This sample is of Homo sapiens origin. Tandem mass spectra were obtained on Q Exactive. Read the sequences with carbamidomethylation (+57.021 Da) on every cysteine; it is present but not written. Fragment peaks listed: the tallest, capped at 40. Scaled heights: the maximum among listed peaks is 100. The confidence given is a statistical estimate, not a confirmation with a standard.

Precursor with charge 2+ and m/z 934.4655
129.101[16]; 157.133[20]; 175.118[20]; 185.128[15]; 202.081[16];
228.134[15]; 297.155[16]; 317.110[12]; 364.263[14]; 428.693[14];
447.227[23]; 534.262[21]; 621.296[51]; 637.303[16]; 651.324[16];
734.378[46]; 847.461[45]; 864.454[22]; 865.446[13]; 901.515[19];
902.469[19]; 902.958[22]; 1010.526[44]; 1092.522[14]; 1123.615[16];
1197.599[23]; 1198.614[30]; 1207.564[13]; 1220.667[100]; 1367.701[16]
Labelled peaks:
175.118	y1
447.227	y4
534.262	y5
621.296	y6
734.378	y7
847.461	y8
1010.526	y9
1123.615	y10
1220.667	y11
1367.701	y12
185.128	b2
157.133	a2
902.469	precursor-CH4SO 2+
202.081	int NS
228.134	int LN
317.110	int NSD
902.958	precursor-CH4SO 2+ isotope
Candidate sequences:
#1 ALNSDM(+15.99)PLYILSSSQGR, probability 99%
Mods: oxidation on M6
Chemical formula: C79H130N22O28S
Error: +1.0 ppm
Share of listed intensity explained: 69%
Cleavages seen: 11 of 16
Protein match: Nonsense-mediated mRNA decay factor SMG8 (SMG8, Q8ND04)
Residues the ladder does not order: A1-L2, N3-D5, S14-G16